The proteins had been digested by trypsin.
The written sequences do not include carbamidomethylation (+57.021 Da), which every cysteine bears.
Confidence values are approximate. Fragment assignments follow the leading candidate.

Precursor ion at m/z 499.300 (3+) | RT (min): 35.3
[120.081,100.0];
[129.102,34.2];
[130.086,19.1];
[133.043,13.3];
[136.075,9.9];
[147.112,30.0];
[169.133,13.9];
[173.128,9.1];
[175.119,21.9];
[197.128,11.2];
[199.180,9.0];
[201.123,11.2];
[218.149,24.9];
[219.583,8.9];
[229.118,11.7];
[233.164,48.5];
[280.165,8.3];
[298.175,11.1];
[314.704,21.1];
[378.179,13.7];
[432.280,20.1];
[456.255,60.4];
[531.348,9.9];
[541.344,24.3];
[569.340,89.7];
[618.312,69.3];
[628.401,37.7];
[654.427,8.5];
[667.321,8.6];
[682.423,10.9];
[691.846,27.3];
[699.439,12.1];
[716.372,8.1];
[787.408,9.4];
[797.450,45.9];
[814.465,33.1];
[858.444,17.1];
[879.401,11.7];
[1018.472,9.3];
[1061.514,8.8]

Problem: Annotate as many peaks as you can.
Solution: y1-H2O (129.102); y1-NH3 (130.086); y1 (147.112); internal PV-CO (169.133); internal PV (197.128); y2-NH3 (201.123); y2 (218.149); internal ID (229.118); internal PVT-H2O (280.165); internal PVT (298.175); y6(2+) (314.704); y4 (432.280); b4 (456.255); y5 (531.348); a5 (541.344); b5 (569.340); y6 (628.401); a6 (654.427); b6 (682.423); y7 (699.439); b7 (797.450); y8 (814.465)

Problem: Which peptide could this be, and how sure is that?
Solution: RLGELIDAPVTLAK
Match confidence: 0.99
Also possible: none

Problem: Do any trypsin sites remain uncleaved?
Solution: Missed after R1; count 1.